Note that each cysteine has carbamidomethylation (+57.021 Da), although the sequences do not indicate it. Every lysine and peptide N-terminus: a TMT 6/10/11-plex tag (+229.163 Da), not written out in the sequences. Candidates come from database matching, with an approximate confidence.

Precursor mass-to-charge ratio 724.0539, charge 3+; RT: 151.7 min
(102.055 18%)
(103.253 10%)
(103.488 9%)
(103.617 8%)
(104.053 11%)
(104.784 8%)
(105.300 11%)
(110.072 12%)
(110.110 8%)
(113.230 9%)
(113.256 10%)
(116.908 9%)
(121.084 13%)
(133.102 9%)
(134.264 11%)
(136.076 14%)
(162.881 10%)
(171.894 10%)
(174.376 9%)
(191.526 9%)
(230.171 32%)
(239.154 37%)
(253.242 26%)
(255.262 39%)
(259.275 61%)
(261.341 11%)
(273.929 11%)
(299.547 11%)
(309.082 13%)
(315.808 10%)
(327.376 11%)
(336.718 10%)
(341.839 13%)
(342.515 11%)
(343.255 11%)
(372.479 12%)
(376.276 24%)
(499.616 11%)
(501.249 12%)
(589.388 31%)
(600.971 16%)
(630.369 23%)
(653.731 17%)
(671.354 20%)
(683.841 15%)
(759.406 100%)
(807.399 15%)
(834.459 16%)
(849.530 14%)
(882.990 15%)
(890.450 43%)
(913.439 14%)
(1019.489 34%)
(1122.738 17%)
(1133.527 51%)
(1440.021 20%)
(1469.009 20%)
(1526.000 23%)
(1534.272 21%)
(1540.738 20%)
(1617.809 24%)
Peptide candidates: {"IASEEMENFTTVNVK": "99%"}
Mods: only the fixed ones; Formula: C89[13C]8H158N20[15N]2O31S; Theoretical neutral mass: 2169.1393 Da; Precursor mass error: +0.3 ppm; Explained intensity: 33%; Backbone bonds with an ion: 8 of 14; From protein: SEC14-like protein 2 (MGAL_10B039695, A0A8B6CWH3); Protein positions: 327-341; Protein's organism: Mytilus galloprovincialis
Annotated peaks:
  102.055 imm(E)
  104.053 imm(M)
  230.171 cleaved tag
  343.255 b1
  376.276 y1
  589.388 y3
  630.369 b4
  759.406 b5
  890.450 b6
  1019.489 b7
  1133.527 b8

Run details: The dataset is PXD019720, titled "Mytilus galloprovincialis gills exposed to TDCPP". Sample origin: Mytilus galloprovincialis. Sample details: run type: fraction series; material: gills; mixed conditions: control, solvent control (acetone) and TDCPP 10 µg/L at 7 and 28 days; extract: high pH reversed-phase peptide fraction; fraction: fraction 4. Protein cleavage by trypsin. MS used: LTQ Orbitrap Elite.